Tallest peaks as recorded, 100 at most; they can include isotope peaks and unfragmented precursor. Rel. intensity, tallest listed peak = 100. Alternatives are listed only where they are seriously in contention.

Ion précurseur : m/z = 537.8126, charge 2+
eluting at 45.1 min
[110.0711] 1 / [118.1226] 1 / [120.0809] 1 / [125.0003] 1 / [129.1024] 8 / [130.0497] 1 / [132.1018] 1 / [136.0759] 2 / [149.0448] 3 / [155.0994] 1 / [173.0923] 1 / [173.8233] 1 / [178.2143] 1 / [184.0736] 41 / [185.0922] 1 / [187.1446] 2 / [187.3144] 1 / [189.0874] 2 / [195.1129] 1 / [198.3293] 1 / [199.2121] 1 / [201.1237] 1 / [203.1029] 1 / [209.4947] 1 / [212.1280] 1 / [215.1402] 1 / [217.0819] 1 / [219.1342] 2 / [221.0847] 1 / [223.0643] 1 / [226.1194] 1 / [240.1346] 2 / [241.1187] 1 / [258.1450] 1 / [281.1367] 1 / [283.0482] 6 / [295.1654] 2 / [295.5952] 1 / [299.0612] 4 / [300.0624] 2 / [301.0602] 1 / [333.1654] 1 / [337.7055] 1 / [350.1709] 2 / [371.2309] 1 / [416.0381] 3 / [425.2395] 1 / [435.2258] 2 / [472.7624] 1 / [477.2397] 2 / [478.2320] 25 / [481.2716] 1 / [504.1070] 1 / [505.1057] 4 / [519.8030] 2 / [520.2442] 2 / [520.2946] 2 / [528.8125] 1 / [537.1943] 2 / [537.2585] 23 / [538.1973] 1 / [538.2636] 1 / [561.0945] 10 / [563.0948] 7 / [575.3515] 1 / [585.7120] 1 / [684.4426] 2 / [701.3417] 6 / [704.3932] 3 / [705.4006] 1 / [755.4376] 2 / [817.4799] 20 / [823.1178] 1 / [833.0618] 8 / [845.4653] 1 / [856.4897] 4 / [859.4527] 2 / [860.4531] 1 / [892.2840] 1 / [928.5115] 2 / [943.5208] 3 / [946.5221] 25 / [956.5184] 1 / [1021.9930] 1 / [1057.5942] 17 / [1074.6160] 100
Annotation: 132.1018: y1, 219.1342: y2, 575.3515: y5, 704.3932: y6, 817.4799: y7, 946.5221: y8, 258.1450: b2, 371.2309: b3, 755.4376: b6, 856.4897: b7, 943.5208: b8, 201.1237: y2-H2O, 928.5115: y8-H2O, 240.1346: b2-H2O, 241.1187: b2-NH3, 1074.6160: prec, 705.4006: y6 M+1
First choice: KELERVTSL (99%)
PTMs: none
Chemical formula: C46H83N13O16
Calculated mass: 1073.6081 Da
Precursor mass error: +2.4 ppm
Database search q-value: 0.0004
Species: Homo sapiens
Precursor neutral mass: 1073.611 Da
Residues whose order the peaks leave open: R5-V6

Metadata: The sample was taken from Homo sapiens. Experimental condition: material: primary tumor tissue (colon); clinical group: colorectal adenocarcinoma; extract: HLA class I peptides (W6/32 immunoprecipitation). Peptides analyzed as is, no protease digest. Acquired on Orbitrap Ascend.